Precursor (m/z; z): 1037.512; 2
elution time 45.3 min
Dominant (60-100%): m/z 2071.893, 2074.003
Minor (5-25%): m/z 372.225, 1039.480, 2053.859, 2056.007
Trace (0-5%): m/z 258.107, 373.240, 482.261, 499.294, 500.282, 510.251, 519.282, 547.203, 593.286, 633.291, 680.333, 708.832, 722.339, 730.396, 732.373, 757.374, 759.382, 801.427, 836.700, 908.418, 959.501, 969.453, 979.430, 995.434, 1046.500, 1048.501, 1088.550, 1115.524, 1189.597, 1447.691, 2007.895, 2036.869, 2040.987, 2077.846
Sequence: QLGEVTEQTEGTAAC(+71.04)IPQK, 0.90
Modified residues: propionamide on C15
Molecular formula: C86H144N24O33S
Matched intensity: 12%
Bond coverage: 7 of 18
Species: Homo sapiens
Neutral mass: 2073.009 Da
Order not shown by the fragments: Q1-E7, G11-T12, A14-I16, P17-K19
Matched peaks:
- 372.225: y3
- 510.251: b5-NH3
- 730.396: y6
- 757.374: b7
- 801.427: y7
- 908.418: y17-NH3(2+)
- 959.501: y9
- 969.453: b9-NH3
- 1088.550: y10
- 1115.524: b10
- 1189.597: y11

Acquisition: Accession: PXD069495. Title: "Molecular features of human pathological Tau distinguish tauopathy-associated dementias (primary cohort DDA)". Species sampled: Homo sapiens. Experimental condition: material: cerebral cortex; clinical group: chronic traumatic encephalopathy; extract: sarkosyl-insoluble fraction. The protease used was trypsin. Run on timsTOF Pro.